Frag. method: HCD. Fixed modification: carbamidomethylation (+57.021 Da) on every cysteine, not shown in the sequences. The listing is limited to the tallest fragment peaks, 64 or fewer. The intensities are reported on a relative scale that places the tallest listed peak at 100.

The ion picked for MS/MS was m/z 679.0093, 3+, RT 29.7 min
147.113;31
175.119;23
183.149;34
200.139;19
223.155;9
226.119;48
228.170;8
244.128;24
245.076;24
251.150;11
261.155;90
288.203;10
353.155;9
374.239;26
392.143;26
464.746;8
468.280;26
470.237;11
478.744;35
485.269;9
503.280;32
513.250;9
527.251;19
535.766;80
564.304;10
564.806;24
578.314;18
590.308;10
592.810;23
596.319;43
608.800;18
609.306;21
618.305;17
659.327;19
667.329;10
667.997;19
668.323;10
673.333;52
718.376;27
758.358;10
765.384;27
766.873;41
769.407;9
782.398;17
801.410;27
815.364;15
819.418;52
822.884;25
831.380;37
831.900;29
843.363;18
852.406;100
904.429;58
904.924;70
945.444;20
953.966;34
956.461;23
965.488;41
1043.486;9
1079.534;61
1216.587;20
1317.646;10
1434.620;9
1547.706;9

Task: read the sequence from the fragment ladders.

The precursor ion at m/z 679.0093 carries charge 3+, so its neutral mass is 2034.006 Da.

From a start of water plus a proton (19.018), the y ions read from the C-terminal end:
y1 147.113: +128.095 = K
y2 261.155: +114.042 = N
y3 374.239: +113.084 = L/I
y4 503.280: +129.041 = E
y5 618.305: +115.025 = D
y6 765.384: +147.079 = F
y7 852.406: +87.022 = S
y8 965.488: +113.082 = L/I
y9 1079.534: +114.046 = N
y10 1216.587: +137.053 = H
y11 1317.646: +101.059 = T
From the last y ion up to MH+: 717.37 = unidentified residues

Here is the b series, read from the N-terminus and starting from a proton (1.007):
b2 228.170: +227.163 = a gap that could be K + V
b? 718.376: +490.206 = unidentified residues
b? 819.418: +101.042 = T

From these steps alone: <227.163><490.206>THNLSFDELNK. Each L may be isoleucine.

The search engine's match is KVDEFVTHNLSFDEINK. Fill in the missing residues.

The gap of 227.163 is KV, calculated 227.163.
The gap of 490.206 is DEFV, calculated 490.206.
Total: 2034.006 Da calculated, 2034.006 Da from the precursor.

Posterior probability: 99%
Fragment ions: 852.406 = y7, 261.155 = y2, 535.766 = b9^2, 904.924 = y15^2+i, 1079.534 = y9, 904.429 = y15^2, 819.418 = b7, 673.333 = precursor-NH3^3, 766.873 = b13^2, 965.488 = y8, 831.380 = b14^2, 478.744 = b8^2, 953.966 = y16^2, 503.280 = y4, 147.113 = y1, 765.384 = y6, 801.410 = b7-H2O, 718.376 = b6, 374.239 = y3, 392.143 = int(DEF), 822.884 = b14-NH3^2, 244.128 = y2-NH3, 245.076 = int(DE), 609.306 = y10^2+i, 945.444 = y16-NH3^2, 1216.587 = y10, 659.327 = y11^2, 527.251 = b9-NH3^2, 608.800 = y10^2, 782.398 = y13^2, 618.305 = y5, 470.237 = b8-NH3^2, 758.358 = b13-NH3^2, 1317.646 = y11, 353.155 = int(THN), 485.269 = y4-H2O, 228.170 = b2